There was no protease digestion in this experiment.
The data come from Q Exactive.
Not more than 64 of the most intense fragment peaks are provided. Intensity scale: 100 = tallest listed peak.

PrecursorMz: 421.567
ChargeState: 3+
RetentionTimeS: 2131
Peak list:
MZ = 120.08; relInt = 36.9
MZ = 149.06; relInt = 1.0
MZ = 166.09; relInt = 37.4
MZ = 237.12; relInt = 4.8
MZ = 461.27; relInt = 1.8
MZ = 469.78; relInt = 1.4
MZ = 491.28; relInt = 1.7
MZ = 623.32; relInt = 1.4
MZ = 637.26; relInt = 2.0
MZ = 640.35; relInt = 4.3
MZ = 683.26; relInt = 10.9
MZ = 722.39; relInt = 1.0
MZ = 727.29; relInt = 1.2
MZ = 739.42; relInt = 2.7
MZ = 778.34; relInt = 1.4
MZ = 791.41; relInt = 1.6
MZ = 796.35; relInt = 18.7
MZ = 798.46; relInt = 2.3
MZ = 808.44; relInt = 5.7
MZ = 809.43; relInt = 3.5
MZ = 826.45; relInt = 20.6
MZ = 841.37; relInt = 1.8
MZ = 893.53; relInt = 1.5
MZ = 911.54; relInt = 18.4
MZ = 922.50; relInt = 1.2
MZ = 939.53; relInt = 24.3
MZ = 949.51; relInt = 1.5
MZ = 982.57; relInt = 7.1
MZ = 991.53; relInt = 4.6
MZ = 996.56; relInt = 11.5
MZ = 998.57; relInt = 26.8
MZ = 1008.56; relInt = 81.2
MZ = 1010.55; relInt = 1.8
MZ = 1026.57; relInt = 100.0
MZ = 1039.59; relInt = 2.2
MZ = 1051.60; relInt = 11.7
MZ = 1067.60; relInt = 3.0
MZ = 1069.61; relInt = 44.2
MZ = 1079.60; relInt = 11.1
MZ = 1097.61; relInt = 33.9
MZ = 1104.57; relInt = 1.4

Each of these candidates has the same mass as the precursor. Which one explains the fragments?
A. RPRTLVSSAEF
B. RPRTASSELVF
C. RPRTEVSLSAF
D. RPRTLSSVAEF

Answer: C (RPRTEVSLSAF). Count the b and y ions that match: 2 for A, 2 for B, 8 for C and 3 for D.

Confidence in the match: firm, 99%
Peak labels: 120.08 -> imm F, 166.09 -> y1, 237.12 -> y2, 461.27 -> b8-H2O++, 623.32 -> b5-NH3, 640.35 -> b5, 722.39 -> b6-NH3, 739.42 -> b6, 798.46 -> a7, 808.44 -> b7-H2O, 809.43 -> b7-NH3, 826.45 -> b7, 911.54 -> a8, 922.50 -> b8-NH3, 939.53 -> b8, 991.53 -> y9-H2O, 998.57 -> a9, 1008.56 -> b9-H2O, 1026.57 -> b9, 1069.61 -> a10, 1079.60 -> b10-H2O, 1097.61 -> b10